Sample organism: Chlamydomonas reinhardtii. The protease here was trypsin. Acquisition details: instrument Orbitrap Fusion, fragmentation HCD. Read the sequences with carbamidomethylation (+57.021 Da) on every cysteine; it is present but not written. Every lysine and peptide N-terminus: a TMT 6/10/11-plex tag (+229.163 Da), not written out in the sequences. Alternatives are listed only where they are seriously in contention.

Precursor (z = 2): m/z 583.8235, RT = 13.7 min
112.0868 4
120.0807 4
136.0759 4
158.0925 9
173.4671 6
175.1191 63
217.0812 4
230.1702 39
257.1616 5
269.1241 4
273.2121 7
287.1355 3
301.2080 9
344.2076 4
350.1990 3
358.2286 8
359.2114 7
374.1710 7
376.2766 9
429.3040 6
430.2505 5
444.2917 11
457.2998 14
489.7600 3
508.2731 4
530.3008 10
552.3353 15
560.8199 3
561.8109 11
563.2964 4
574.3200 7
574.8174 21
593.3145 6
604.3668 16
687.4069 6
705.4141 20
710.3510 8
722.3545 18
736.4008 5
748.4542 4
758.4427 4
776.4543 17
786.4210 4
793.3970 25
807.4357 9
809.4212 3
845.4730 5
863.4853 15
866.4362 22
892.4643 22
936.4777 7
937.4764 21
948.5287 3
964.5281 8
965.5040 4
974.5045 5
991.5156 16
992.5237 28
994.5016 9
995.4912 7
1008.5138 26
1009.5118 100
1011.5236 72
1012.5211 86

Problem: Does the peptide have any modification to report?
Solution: Negative.

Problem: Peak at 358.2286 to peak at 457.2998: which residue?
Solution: Measured gap 99.0712 versus residue mass 99.0684: a match to valine (V).

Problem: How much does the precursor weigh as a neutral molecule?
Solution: 1165.632 Da. Working: subtract the proton mass 1.00728 from the m/z, then multiply by 2.

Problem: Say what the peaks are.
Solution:
- y1 +R, 175.12
- y6, 710.35
- y7 +V, 809.42
- y8 +G, 866.44
- b1 +A, 301.21
- b2 +G, 358.23
- b3 +V, 457.30
- b4 +F, 604.37
- b5 +T, 705.41
- b6 +A, 776.45
- b7 +S, 863.49
- b8 +E, 992.52
- y1-NH3, 158.09
- y2-NH3, 287.14
- y3-NH3, 374.17
- b5-H2O, 687.41
- b6-H2O, 758.44
- b7-H2O, 845.47
- b8-H2O, 974.50
- a1, 273.21
- a3, 429.30
- a6, 748.45
- a8, 964.53
- prec-H2O^2+, 574.82
- imm R-NH3, 112.09
- imm F, 120.08
- intact tag, 230.17

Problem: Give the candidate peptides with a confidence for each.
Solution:
1) AGVFTASER (0.99)

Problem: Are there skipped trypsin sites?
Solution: None present.

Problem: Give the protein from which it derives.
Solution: Uncharacterized protein (CHLRE_13g591951v5, A0A2K3D154), residues 302 to 310.

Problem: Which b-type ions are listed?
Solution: b1, b2, b3, b4, b5, b6, b7 and b8.